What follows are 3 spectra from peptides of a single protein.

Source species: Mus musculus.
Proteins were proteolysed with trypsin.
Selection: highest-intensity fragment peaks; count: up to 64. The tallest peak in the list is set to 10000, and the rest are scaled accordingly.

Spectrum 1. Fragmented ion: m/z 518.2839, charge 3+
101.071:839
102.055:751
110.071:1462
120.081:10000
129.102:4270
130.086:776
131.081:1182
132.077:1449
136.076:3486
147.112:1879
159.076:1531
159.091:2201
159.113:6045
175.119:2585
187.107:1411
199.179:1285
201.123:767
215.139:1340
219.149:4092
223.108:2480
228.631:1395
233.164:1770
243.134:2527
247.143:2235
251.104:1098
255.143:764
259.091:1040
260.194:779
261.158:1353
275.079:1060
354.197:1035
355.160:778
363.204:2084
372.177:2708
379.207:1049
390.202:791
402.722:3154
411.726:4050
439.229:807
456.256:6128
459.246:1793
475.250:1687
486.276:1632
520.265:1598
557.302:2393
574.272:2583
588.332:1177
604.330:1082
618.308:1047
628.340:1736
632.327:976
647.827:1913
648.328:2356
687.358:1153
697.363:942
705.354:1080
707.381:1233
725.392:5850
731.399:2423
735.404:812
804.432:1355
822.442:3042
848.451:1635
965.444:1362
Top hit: VFLEELPPATPSPR
Match confidence: firm
Labelled peaks: 120.08 = imm(F) | 456.26 = y4 | 725.39 = y7 | 219.15 = a2 | 411.73 = y8++ | 402.72 = y8-H2O++ | 822.44 = y8 | 372.18 = internal-LEE | 175.12 = y1 | 243.13 = internal-LE | 731.40 = b6 | 557.30 = y5 | 247.14 = b2 | 363.20 = y7++ | 233.16 = internal-FL-CO | 628.34 = y6 | 228.63 = y4++ | 804.43 = y8-H2O | 261.16 = internal-FL | 215.14 = internal-LE-CO | 707.38 = y7-H2O | 618.31 = b5 | 259.09 = internal-EE | 354.20 = y7-H2O++ | 439.23 = y4-NH3 | 390.20 = internal-FLE | 255.14 = y2-NH3 | 102.06 = imm(E)

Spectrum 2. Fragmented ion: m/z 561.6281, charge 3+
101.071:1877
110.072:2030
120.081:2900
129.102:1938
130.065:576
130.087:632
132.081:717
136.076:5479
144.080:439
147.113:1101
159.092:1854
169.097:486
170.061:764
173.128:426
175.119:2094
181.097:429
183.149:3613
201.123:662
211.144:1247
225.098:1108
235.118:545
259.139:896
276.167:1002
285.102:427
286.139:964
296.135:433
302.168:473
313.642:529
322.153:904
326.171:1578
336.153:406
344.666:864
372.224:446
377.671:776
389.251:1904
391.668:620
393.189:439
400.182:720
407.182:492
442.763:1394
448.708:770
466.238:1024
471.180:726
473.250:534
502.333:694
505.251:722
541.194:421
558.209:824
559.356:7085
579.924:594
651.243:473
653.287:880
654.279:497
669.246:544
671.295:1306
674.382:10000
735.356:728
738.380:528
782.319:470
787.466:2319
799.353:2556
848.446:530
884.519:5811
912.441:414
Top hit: WM[+15.9949]HSLQPLDGLITR
Match confidence: firm
Labelled peaks: 674.38 = y6 | 559.36 = y5 | 884.52 = y8 | 183.15 = internal-PL-CO | 799.35 = b6 | 787.47 = y7 | 175.12 = y1 | 110.07 = imm(H) | 389.25 = y3 | 101.07 = imm(Q) | 159.09 = imm(W) | 326.17 = internal-PLD | 442.76 = y8++ | 671.30 = b5 | 211.14 = internal-PL | 225.10 = internal-HS | 466.24 = internal-HSLQ | 276.17 = y2 | 286.14 = internal-LDG | 259.14 = y2-NH3 | 653.29 = b5-H2O | 558.21 = b4 | 448.71 = b7++ | 735.36 = b6-CH4SO | 471.18 = b3 | 505.25 = b8++ | 400.18 = b6++ | 502.33 = y4 | 201.12 = internal-SL | 391.67 = b6-NH3++ | 407.18 = b3-CH4SO | 372.22 = y3-NH3 | 285.10 = internal-M[+15.9949]H | 173.13 = internal-SL-CO | 336.15 = b5++

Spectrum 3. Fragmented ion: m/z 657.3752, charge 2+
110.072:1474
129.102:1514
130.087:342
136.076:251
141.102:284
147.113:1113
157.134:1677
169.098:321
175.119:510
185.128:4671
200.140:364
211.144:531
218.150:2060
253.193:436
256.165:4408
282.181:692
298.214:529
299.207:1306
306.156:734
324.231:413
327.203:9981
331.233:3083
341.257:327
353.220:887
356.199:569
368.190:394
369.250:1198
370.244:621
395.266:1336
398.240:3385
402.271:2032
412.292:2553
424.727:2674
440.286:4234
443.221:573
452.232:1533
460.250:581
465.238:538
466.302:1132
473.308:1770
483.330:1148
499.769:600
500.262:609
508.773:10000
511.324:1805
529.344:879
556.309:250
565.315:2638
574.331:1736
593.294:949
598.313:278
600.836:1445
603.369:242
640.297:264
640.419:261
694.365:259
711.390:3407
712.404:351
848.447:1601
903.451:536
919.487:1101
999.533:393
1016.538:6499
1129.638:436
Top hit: LALPAHHNATRL
Match confidence: firm
Labelled peaks: 508.77 = y9++ | 1016.54 = y9 | 185.13 = b2 | 711.39 = y6 | 424.73 = y7++ | 565.32 = y10++ | 574.33 = y5 | 157.13 = a2 | 848.45 = y7 | 110.07 = imm(H) | 600.84 = y11++ | 395.27 = b4 | 466.30 = b5 | 919.49 = y8 | 353.22 = internal-ALPA | 306.16 = internal-PAH | 282.18 = internal-ALP | 500.26 = y9-NH3++ | 499.77 = y9-H2O++ | 460.25 = y8++ | 356.20 = y6++ | 211.14 = internal-LP | 298.21 = b3 | 169.10 = internal-PA | 141.10 = internal-PA-CO | 694.37 = y6-NH3 | 556.31 = y10-H2O++

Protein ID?
Sodium-dependent phosphate transport protein 2A (Slc34a1, Q60825).

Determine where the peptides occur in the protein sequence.
WMHSLQPLDGLITR (580-593), VFLEELPPATPSPR (612-625), LALPAHHNATRL (626-637).

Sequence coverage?
40/637 residues (6%).